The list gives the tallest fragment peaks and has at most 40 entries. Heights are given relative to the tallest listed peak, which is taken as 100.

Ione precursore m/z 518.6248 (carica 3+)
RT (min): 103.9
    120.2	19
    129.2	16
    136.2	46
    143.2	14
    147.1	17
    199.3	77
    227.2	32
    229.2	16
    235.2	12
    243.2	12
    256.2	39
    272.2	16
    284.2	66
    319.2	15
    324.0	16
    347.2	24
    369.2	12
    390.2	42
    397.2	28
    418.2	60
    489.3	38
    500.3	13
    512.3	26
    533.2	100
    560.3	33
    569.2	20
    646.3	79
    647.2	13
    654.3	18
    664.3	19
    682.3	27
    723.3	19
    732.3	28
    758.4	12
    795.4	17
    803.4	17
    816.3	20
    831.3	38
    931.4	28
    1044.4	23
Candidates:
1) LLPWIDGLLDAGE(me)K - 90%
Mods: methylation on E13
Monoisotopic mass: 1552.8501 Da
Precursor error: +1.6 ppm
Matched intensity: 48%
Bonds covered: 10 of 13
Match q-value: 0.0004
Order not fixed by the main ion series: P3-W4, G12-E13
Labelled peaks: 147.1 = y1, 199.3 = a2, 227.2 = b2, 272.2 = y2-H2O, 324.0 = b3 or y6^2, 347.2 = y3, 418.2 = y4, 533.2 = y5, 569.2 = b10^2, 646.3 = y6, 647.2 = y6+i, 664.3 = y12^2, 795.4 = b7, 816.3 = y8, 931.4 = y9, 1044.4 = y10

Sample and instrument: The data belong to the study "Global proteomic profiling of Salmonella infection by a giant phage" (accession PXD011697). Organism: Salmonella phage SPN3US. Conditions of this sample: material: cells; medium: M9CA medium with glucose. Proteins were subjected to digestion with trypsin. Tandem mass spectra were obtained on Orbitrap Fusion Lumos. Fragment tolerance: 0.5 m/z.